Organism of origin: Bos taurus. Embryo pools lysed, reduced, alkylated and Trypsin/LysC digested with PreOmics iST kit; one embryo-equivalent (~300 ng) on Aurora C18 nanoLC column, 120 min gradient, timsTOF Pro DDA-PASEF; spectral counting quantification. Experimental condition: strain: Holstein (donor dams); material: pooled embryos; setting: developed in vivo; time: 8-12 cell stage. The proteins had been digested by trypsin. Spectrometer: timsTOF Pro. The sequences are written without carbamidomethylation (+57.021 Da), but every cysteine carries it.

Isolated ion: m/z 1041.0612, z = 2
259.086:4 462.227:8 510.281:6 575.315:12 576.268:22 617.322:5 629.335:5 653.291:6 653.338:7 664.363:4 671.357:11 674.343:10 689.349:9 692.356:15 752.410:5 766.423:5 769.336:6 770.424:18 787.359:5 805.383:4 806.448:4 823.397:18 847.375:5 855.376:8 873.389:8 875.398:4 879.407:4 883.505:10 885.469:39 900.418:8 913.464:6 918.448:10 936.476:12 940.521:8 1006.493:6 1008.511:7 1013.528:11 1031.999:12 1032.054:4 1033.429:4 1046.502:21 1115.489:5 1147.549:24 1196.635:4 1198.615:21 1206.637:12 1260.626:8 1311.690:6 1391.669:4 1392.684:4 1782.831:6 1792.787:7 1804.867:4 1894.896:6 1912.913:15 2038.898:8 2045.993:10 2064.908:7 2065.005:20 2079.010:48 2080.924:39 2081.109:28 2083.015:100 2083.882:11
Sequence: EELVSLVLGQQPVISQEGR
ID confidence: 0.90
Formula: C90H153N25O31
Precursor error: -4.1 ppm
Bonds covered: 9 of 18
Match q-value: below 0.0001
Protein: RING-type E3 ubiquitin transferase (RFFL, A0AAA9SIZ7)
Residues: 160-178
Residues the ladder does not order: L3-L6, P12-V13, S15-R19
Ions assigned: y5+ (576.268), y6+ (689.349), y8+ (885.469), y9+ (1013.528), y11+ (1198.615), y12+ (1311.690), b2+ (259.086), b6+ (671.357), b7+ (770.424), b8+ (883.505), b9+ (940.521), b11+ (1196.635), b6-H2O+ (653.338), b7-H2O+ (752.410), prec-H2O++ (1032.054), prec+ (2081.109)
Another precursor seems to contribute: AVIGSTYMLTQDEVLWEK/2 at m/z 1042.01, with y3+ (462.227), y4+ (575.315), b7+ (692.356), b8+ (823.397), y7+ (918.448), b9+ (936.476), y8+ (1046.502), y9+ (1147.549), y10+ (1260.626), y11+ (1391.669), y16+ (1912.913)